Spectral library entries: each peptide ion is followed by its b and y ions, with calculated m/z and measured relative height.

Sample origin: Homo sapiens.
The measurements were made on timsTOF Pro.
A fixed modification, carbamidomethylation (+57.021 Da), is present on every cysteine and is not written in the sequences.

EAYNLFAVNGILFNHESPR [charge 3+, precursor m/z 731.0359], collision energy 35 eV
272.172 100 y2
359.204 59 y3
364.150 72 b3
443.712 59 y7(2+)
488.246 43 y4
500.254 62 y8(2+)
591.277 38 b5
625.305 73 y5
642.328 54 y11(2+)
691.862 93 y12(2+)
727.381 52 y13(2+)
738.346 93 b6
739.348 59 y6
800.915 95 y14(2+)
857.457 85 y15(2+)
886.417 73 y7
914.479 53 y16(2+)
999.501 62 y8
1112.585 75 y9
1169.606 45 y10
1382.718 32 y12

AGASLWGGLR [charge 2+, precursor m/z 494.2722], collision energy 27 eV
287.135 68 b4
345.224 71 y3
402.246 37 y4
588.325 100 y5
701.409 97 y6
788.441 86 y7
859.478 43 y8
916.500 43 y9

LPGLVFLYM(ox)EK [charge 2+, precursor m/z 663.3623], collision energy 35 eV
268.166 73 b3
423.191 66 y3
480.318 57 b5
586.254 65 y4
627.386 32 b6
699.338 39 y5
740.471 42 b7
846.407 100 y6
945.475 40 y7
1058.559 40 y8
1115.581 62 y9
1179.612 35 b10
1212.633 38 y10

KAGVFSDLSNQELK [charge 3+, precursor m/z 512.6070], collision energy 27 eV
260.197 18 y2
356.229 24 b4
359.690 31 y6(2+)
389.239 26 y3
503.298 33 b5
517.262 51 y9(2+)
517.298 24 y4
590.330 35 b6
631.341 26 y5
705.357 100 b7
718.373 64 y6
818.441 21 b8
831.457 20 y7
905.473 14 b9
946.484 22 y8
1033.516 2 y9

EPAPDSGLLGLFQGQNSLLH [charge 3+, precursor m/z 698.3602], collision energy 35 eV
382.245 50 y3
583.320 38 y5
711.378 100 y6
767.357 33 b8
768.400 49 y7
880.441 34 b9
896.458 36 y8
898.471 15 y17(2+)
937.463 50 b10
1043.527 26 y9
1197.615 39 b12

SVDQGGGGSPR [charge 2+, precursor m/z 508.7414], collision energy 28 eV
473.247 100 y5
530.268 53 y6
587.290 88 y7
658.279 37 b8
715.348 84 y8
830.375 44 y9
929.444 68 y10

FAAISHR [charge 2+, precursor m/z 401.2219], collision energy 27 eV
219.113 69 b2
290.150 39 b3
312.178 38 y2
399.210 29 y3
512.294 22 y4
583.331 100 y5
627.325 25 b6
654.368 55 y6

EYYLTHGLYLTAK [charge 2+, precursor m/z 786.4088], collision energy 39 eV
319.198 100 y3
456.177 88 b3
595.345 75 y5
765.451 96 y7
902.509 66 y8
977.473 39 b8
1003.557 36 y9
1116.641 48 y10
1279.704 22 y11

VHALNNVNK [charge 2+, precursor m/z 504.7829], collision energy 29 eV
237.135 65 b2
308.172 85 b3
588.310 40 y5
649.342 53 b6
701.394 53 y6
772.431 100 y7

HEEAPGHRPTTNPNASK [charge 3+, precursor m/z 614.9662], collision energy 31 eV
234.145 18 y2
267.109 53 b2
305.182 25 y3
366.188 18 y7(2+)
379.664 17 b7(2+)
396.151 35 b3
419.225 17 y4
457.715 28 b8(2+)
467.188 32 b4
506.241 22 b9(2+)
516.278 14 y5
543.289 41 y10(2+)
556.765 27 b10(2+)
607.289 25 b11(2+)
621.263 14 b6
630.321 28 y6
664.311 100 b12(2+)
688.855 55 y13(2+)
712.837 22 b13(2+)
724.374 47 y14(2+)
731.368 10 y7
758.322 4 b7
769.858 28 b14(2+)
788.895 46 y15(2+)
805.377 20 b15(2+)
848.893 37 b16(2+)
853.416 44 y16(2+)
914.423 14 b8
929.469 23 y9
1011.476 5 b9
1085.570 13 y10
1213.571 5 b11
1279.650 16 y12
1327.614 14 b12
1376.703 2 y13